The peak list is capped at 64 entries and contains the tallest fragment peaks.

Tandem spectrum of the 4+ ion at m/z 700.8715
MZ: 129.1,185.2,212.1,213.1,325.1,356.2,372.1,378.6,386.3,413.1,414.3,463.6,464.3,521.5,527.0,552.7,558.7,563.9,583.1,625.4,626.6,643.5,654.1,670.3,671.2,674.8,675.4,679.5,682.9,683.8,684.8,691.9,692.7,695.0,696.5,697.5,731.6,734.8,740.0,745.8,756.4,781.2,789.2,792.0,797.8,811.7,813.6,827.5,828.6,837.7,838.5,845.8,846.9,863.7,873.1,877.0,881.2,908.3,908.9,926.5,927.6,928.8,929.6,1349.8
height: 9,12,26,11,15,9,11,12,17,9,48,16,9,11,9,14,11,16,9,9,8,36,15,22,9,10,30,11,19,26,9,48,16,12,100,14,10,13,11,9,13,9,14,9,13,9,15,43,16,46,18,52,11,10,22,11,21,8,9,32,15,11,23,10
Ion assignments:
129.1,y(1)-H2O
414.3,b(8)(2+)
643.5,b(6)
696.5,precursor-H2O(4+)
756.4,b(7)
797.8,y(13)(2+)
827.5,b(8)
828.6,b(8) 13C
845.8,y(14)(2+)
926.5,b(9)
927.6,b(9) 13C
Proposed sequence: HGFTSLLAVIAPNLPC(+57.02)KPNTLM(+15.99)FN(+0.98)K (outside chance); else HGFTSLLAVIAPNLPC(+57.02)KPN(+0.98)TLM(+15.99)FNK (outside chance); else HGFTSLLAVIAPN(+0.98)LPC(+57.02)KPNTLM(+15.99)FNK (outside chance); else HGFTSLLAVIAPNLPC(+57.02)KPNTLM(+15.99)FNK at M+1 (outside chance)

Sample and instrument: Sample from Methylorubrum extorquens PA1. Sample conditions: strain: PA1; material: bacterial cells; setting: in planta (Arabidopsis thaliana phyllosphere). enzyme=trypsin. The peptide ions were fragmented by HCD; the mass spectrometer was Orbitrap Fusion. Fragment masses are of low resolution, good to about 0.5 m/z.